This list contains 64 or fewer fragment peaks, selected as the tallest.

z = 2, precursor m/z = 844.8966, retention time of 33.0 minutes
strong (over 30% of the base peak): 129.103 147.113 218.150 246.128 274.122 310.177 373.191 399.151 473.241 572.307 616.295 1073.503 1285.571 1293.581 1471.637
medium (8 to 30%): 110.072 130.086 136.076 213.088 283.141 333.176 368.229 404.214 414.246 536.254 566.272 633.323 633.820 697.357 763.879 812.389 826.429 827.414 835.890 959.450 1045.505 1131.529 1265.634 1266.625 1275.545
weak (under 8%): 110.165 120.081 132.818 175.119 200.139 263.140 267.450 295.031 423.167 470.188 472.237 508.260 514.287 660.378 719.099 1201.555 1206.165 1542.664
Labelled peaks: y1 = 147.11; y2 = 218.15; y3 = 333.18; y4 = 404.21; y6 = 616.30; y12 = 1275.55; b4 = 414.25; b7 = 697.36; b8 = 812.39; b9 = 959.45; b10 = 1073.50; b12 = 1285.57; b14 = 1471.64; b15 = 1542.66; y1-H2O = 129.10; y1-NH3 = 130.09; y2-H2O = 200.14; a10 = 1045.51; parent-H2O(2+) = 835.89; internal PAN[Deamidated]D = 399.15; internal PDADA = 470.19; Imm-F = 120.08
Top hit: GTVRPAN[Deamidated]DFNPDADAK (confidence 95%)
Modifications: deamidation on N7
Chemical formula: C71H109N21O27
Theoretical neutral mass: 1687.7802 Da
Backbone bonds with an ion: 9 of 15
Protein: Annexin A6 (ANXA6, P08133)
Protein's organism: Homo sapiens
Order not fixed by the main ion series: G1-R4, P5-N7, P11-D12

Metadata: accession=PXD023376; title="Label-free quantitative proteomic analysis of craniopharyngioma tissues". In terms of species, the sample is from Homo sapiens. Recorded for this sample: material: tumor tissue; clinical group: adamantinomatous craniopharyngioma. The protease used was trypsin. Mass spectrometer: Q Exactive Plus. Fragmentation method: HCD.